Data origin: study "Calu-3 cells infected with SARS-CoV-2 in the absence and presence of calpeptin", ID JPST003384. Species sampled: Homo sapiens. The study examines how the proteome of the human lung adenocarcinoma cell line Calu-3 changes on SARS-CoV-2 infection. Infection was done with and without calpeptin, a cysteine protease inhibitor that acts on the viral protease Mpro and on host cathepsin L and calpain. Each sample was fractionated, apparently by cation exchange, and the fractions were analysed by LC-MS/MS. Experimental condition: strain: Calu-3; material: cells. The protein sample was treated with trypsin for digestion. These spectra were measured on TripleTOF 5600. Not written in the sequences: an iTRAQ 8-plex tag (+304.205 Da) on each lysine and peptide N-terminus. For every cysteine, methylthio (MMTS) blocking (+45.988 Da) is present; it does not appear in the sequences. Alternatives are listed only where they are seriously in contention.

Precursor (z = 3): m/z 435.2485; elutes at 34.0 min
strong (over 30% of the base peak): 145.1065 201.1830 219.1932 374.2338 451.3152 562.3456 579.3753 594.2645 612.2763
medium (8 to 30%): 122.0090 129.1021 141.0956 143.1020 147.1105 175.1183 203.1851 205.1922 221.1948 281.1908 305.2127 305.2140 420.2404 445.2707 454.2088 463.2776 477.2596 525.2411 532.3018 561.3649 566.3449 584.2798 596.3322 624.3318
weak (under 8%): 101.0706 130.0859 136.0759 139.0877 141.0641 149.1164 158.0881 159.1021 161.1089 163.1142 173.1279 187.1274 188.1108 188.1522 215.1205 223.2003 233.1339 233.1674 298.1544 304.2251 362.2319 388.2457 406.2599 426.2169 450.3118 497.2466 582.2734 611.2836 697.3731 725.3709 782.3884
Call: TGCIGAK
How sure: very strong
Runners-up: nothing close
Monoisotopic mass: 1302.7249 Da
Share of listed intensity explained: 39%
Cleavages seen: 6 of 6
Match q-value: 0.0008
Taxon: Homo sapiens
Neutral mass: 1302.724 Da
What each peak is:
| m/z | ion |
|---|---|
| 451.3152 | y1 |
| 579.3753 | y3 |
| 406.2599 | b1 |
| 463.2776 | b2 |
| 612.2763 | b3 |
| 725.3709 | b4 |
| 782.3884 | b5 |
| 561.3649 | y3-H2O |
| 562.3456 | y3-NH3 |
| 445.2707 | b2-H2O |
| 594.2645 | b3-H2O |
| 584.2798 | a3 |
| 305.2127 | whole tag |